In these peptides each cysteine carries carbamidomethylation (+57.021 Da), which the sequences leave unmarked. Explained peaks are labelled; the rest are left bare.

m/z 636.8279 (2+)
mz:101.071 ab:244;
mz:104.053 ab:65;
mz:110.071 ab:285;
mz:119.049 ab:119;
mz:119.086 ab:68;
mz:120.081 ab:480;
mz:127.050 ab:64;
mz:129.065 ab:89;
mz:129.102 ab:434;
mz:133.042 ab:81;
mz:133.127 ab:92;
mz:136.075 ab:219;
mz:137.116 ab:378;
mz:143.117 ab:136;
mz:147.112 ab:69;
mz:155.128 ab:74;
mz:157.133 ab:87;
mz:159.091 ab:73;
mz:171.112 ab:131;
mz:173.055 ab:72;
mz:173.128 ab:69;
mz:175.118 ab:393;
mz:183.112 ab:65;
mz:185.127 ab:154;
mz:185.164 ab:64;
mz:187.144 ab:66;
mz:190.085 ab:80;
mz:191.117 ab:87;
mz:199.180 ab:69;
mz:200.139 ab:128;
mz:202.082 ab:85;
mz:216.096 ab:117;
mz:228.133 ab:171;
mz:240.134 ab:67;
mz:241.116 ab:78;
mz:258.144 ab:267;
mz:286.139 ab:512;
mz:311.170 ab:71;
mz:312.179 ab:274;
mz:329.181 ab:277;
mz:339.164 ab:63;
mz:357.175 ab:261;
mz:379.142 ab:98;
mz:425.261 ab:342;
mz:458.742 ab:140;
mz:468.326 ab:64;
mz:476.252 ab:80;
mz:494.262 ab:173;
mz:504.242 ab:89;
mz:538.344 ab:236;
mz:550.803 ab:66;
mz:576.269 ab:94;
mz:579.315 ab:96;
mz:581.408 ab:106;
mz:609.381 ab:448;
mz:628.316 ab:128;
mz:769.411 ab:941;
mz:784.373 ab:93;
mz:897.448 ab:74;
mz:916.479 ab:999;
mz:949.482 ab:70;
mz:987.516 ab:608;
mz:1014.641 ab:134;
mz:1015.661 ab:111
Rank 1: no peptide assigned

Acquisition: This one is from Homo sapiens. Recorded for this sample: material: cultured cells; method: SILAC triplex (light, medium, heavy), Q Exactive HCD DDA; mixed cell types: embryonic stem cells, embryonic stem cell-derived MSC, bone marrow-derived MSC; extract: cytosolic protein fraction; fraction: 10. Proteins were proteolysed with trypsin. Fragmentation technique: HCD.